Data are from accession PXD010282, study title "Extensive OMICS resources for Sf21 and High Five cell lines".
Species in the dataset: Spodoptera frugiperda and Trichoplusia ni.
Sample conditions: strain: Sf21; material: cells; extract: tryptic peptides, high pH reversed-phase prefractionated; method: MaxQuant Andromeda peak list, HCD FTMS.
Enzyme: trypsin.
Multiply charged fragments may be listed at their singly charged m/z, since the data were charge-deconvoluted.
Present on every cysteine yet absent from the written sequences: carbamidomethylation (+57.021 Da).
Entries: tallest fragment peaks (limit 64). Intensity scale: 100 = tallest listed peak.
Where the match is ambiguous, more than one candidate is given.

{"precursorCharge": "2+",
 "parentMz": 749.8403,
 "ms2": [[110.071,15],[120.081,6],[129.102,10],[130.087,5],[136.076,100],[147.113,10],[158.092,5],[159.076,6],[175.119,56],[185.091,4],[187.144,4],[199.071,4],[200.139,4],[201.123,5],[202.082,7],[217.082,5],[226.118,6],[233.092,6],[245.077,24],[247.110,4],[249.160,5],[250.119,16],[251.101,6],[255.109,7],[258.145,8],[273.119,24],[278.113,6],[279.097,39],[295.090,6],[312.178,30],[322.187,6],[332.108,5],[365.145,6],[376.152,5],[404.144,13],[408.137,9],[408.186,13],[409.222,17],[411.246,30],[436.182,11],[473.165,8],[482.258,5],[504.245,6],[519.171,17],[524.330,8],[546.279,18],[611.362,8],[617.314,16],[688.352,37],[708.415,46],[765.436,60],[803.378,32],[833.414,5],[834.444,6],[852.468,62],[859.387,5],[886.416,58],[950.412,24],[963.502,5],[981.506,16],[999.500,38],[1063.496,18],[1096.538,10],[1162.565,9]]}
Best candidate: ASNYLM[Oxidation]DAAHSFR
Confidence in the match: 99%
Modifications: oxidation on M6
Monoisotopic mass: 1497.6671 Da
Mass error: -0.7 ppm
Matched intensity: 49%
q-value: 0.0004
Observed mass: 1497.666 Da
Stretches of unproven order: A1-S2
Peak assignments: 110.071 immonium H; 120.081 immonium F; 136.076 immonium Y; 158.092 y1-NH3; 159.076 b2; 175.119 y1; 255.109 b3-H2O; 273.119 b3; 322.187 y2; 365.145 internal SNY; 376.152 internal LM[Oxidation]D; 408.186 a4; 409.222 y3; 436.182 b4; 546.279 y4; 617.314 y5; 688.352 y6; 803.378 y7; 886.416 y8-CH4SO; 950.412 y8; 999.500 y9-CH4SO; 1063.496 y9; 1162.565 y10-CH4SO